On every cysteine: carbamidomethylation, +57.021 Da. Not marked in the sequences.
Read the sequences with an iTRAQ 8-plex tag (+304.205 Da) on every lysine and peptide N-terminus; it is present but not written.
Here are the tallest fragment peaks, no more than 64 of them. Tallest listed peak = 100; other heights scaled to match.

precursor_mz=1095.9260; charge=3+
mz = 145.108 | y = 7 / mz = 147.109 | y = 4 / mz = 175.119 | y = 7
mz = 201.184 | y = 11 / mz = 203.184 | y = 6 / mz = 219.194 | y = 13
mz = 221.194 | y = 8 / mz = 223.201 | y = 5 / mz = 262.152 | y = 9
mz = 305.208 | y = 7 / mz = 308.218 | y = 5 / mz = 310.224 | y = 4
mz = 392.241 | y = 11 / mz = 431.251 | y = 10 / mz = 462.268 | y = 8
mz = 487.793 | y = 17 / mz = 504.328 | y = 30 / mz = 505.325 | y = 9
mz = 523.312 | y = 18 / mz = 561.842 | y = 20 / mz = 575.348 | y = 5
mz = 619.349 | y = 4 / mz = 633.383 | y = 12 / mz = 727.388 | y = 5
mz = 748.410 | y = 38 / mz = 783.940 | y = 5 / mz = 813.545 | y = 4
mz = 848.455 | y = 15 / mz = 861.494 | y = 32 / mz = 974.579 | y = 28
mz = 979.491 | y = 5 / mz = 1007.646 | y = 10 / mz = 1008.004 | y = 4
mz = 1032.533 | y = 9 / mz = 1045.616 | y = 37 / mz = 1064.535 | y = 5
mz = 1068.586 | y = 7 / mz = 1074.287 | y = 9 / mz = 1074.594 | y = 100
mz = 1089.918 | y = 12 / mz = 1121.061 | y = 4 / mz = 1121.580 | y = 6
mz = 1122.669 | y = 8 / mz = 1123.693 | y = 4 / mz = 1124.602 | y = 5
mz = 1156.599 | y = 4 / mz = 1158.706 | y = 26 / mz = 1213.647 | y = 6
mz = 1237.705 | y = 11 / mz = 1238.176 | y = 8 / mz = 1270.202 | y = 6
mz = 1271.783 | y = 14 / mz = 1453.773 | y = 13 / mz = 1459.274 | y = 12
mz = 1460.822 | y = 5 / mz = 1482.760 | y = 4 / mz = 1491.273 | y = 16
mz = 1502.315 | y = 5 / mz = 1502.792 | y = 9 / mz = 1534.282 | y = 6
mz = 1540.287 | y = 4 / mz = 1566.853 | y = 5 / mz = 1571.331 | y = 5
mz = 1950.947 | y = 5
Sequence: SLQDIIAILGM[Oxidation]DELSEDDKLTVSR
Assignment confidence: 99%
Molecular formula: C127[13C]14H241N35[15N]2O49S
Precursor mass error: -2.2 ppm
Intensity explained: 68%
Bonds covered: 20 of 23
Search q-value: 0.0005
Protein: ATP synthase subunit beta (atpB, B7FS46)
Residues: 409-432
Protein's organism: Phaeodactylum tricornutum
Measured neutral mass: 3284.756 Da
Marked peaks: y_1 175.119; y_2 262.152; b_1 392.241; y_4 462.268; y_6^2 504.328; b_2 505.325; y_7^2 561.842; y_5 575.348; y_8^2 619.349; b_3 633.383; y_10^2 727.388; b_4 748.410; y_11^2 783.940; y_12^2 848.455; b_5 861.494; b_6 974.579; y_14^2 979.491; y_6 1007.646; y_15^2 1008.004; y_16-CH4SO^2 1032.533; b_7 1045.616; y_16^2 1064.535; parent-CH4SO^3 1074.594; parent-H2O^3 1089.918; y_17^2 1121.061; y_7 1122.669; y_18-CH4SO^2 1124.602; y_18^2 1156.599; b_8 1158.706; y_8 1237.705; b_9 1271.783; y_10 1453.773; y_11 1566.853

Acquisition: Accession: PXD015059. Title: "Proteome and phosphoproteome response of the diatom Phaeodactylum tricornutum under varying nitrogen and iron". In terms of species, the sample is from Phaeodactylum tricornutum. Cleaved with trypsin. Recorded on LTQ Orbitrap Velos.